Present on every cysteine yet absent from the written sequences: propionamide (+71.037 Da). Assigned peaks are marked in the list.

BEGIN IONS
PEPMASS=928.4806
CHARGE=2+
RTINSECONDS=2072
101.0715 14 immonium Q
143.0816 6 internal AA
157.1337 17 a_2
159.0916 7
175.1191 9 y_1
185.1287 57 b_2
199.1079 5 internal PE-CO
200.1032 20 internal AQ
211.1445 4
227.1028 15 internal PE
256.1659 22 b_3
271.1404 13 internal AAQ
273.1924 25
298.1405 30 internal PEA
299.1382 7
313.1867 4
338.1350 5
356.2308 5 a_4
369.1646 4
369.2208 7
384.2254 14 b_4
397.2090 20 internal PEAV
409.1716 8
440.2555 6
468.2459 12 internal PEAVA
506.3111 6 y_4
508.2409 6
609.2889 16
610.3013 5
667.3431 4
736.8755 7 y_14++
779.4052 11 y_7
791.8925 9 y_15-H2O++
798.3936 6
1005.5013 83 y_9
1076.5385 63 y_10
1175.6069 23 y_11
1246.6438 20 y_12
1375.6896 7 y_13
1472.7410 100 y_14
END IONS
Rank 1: IAAQPEAVAPEGSEFLAR, 99%
Calculated mass: 1854.9476 Da | Mass error: -0.5 ppm | Intensity explained: 84% | Backbone bonds with an ion: 11 of 17 | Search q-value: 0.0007 | Observed mass: 1854.947 Da | Residues whose order the peaks leave open: I1-A2, P10-E11, G12-E14, F15-A17

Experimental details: Enzymatic digestion was performed using trypsin. The instrument used was Q Exactive.